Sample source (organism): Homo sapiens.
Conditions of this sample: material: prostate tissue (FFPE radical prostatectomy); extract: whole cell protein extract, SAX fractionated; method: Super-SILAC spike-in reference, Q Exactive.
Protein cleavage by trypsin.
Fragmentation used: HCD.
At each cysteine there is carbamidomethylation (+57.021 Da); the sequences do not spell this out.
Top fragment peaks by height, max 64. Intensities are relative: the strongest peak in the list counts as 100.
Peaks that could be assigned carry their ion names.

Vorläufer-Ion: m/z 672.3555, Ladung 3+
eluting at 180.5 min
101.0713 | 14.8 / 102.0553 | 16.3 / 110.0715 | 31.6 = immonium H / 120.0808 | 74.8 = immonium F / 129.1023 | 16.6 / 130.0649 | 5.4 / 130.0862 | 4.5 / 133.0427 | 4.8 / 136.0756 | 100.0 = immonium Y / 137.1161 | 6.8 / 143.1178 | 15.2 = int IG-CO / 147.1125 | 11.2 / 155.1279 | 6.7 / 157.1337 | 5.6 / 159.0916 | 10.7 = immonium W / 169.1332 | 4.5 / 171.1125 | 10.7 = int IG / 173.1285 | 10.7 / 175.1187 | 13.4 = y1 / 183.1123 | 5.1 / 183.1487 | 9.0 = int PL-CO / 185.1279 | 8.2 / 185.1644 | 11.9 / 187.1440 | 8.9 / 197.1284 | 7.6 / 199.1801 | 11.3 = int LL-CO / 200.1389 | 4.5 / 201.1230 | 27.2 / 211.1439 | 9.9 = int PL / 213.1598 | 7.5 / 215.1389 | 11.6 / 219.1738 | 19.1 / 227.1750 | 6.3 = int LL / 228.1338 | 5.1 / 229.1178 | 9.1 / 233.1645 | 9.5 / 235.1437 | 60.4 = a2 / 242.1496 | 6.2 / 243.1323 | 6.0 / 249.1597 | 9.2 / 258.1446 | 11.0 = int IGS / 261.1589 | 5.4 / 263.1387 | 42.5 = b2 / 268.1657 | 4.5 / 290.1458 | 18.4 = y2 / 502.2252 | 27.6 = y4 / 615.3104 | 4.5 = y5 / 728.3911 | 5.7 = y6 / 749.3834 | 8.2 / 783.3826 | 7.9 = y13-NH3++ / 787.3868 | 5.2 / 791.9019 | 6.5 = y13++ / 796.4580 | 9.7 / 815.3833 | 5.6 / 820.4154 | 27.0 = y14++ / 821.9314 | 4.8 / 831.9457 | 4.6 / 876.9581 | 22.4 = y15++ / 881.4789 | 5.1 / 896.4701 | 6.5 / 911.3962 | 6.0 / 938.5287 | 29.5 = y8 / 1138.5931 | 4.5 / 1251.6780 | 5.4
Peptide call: VYIGSFWSHPLLIPDN[Deamidated]R
Probability: 99%
Modified residues: deamidation on N16 | Formula: C96H139N23O25 | Calculated mass: 2014.0312 Da | Backbone bonds with an ion: 9 of 16